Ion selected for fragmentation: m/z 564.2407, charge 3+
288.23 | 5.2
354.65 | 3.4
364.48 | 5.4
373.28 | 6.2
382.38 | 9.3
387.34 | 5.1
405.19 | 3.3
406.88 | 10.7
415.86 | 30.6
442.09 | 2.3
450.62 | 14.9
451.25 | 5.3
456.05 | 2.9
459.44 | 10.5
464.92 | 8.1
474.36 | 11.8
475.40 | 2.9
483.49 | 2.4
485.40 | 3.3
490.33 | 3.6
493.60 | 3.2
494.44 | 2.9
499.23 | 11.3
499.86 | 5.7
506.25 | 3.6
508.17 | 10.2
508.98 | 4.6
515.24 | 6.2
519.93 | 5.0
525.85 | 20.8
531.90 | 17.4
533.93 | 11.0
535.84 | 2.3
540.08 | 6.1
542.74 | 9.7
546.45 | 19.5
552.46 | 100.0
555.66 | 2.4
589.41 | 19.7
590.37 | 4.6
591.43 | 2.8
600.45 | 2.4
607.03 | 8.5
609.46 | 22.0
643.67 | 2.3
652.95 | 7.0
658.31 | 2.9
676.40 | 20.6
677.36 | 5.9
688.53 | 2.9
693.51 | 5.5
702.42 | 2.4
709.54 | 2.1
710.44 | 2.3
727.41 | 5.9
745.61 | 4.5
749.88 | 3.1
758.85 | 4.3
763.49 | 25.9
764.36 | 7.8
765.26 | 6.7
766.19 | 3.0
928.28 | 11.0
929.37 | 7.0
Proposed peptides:
- PRGS[+79.9663]DDGYSSDSVLR - confident
Modified residues: phosphorylation on S4; Calculated monoisotopic mass: 1689.6996 Da; Mass error: +0.4 ppm; Explained intensity: 40%; Cleavages seen: 7 of 14
Assigned peaks: b8-H3PO4++ (415.86) | y7+ (763.49) | b11++ (609.46) | y6+ (676.40) | y5+ (589.41) | y4+ (474.36) | b8+ (928.28) | b9-H3PO4++ (459.44) | b9++ (508.17) | b10-H2O++ (542.74) | y7++ (382.38) | b8++ (464.92) | y7+ iso1 (764.36) | b8+ iso1 (929.37) | y6+ iso1 (677.36) | y2+ (288.23) | y3+ (387.34) | y5+ iso1 (590.37) | b14++ (758.85) | y4+ iso1 (475.40) | b13++ (702.42)

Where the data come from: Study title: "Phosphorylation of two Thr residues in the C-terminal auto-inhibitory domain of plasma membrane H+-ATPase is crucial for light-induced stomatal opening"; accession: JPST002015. The sample originates from Arabidopsis thaliana. Guard cell protoplasts stopped with TCA; urea lysis, reduction/alkylation, Lys-C/trypsin digestion, phosphopeptide enrichment by HAMMOC (lactic acid-modified titania); nanoLC-MS/MS on C18, LTQ-Orbitrap, DDA top-10. Sample conditions: material: guard cell protoplasts; extract: phosphopeptides (HAMMOC enrichment). The sample was digested using trypsin. MS instrument: LTQ Orbitrap. Expect fragment mass errors of up to 0.5 m/z.